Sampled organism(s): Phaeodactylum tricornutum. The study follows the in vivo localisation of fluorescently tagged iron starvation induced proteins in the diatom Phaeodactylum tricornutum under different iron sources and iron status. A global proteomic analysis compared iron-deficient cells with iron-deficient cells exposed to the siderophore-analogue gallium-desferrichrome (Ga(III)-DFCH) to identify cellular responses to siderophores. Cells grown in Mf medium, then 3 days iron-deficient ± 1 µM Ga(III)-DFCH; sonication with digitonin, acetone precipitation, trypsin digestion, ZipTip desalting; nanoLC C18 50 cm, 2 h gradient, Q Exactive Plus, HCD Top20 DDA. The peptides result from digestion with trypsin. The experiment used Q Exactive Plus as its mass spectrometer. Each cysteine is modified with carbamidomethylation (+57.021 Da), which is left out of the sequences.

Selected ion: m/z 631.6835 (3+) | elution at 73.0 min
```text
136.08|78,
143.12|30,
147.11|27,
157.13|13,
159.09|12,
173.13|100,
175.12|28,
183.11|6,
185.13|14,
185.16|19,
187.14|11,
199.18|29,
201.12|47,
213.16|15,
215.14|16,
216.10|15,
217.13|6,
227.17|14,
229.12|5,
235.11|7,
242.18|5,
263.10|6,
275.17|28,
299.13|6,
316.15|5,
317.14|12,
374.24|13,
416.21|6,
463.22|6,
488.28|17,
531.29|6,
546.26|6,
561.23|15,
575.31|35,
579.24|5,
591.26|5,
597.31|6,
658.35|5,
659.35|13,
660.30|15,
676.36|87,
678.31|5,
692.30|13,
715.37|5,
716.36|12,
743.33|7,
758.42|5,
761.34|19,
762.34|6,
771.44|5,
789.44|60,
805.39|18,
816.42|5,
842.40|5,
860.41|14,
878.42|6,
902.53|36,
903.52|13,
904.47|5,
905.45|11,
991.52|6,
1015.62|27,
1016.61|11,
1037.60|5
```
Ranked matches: {"TVDFTNTVIILTSNVGAK": "99%"}
Modified residues: none | Precursor mass error: +1.7 ppm | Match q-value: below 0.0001 | Source protein: Clp R domain-containing protein (PHATRDRAFT_51134, B7G704) | Protein's organism: Phaeodactylum tricornutum | Residues whose order the peaks leave open: T1-V2, T5-N6, T7-V8, G16-A17
Peak labels:
a_2: 173.13
y_7: 676.36
y_8: 789.44
b_2: 201.12
y_9: 902.53
y_6: 575.31
internal II-CO: 199.18
y_3: 275.17
y_10: 1015.62
y_1: 147.11
b_7-H2O: 761.34
internal VI-CO: 185.16
y_5: 488.28
internal LT: 215.14
internal TN: 216.10
internal VI: 213.16
b_6-H2O: 660.30
internal II: 227.17
b_8-H2O: 860.41
y_4: 374.24
internal TNT: 317.14
internal LT-CO: 187.14
internal DF-CO: 235.11
b_8: 878.42
internal TNTV: 416.21
internal TNT-H2O: 299.13
b_5-H2O: 546.26
internal DF: 263.10
b_4: 463.22
b_2-H2O: 183.11
b_9: 991.52
b_7-NH3: 762.34
y_8-H2O: 771.44
y_7-H2O: 658.35
b_3: 316.15
b_6: 678.31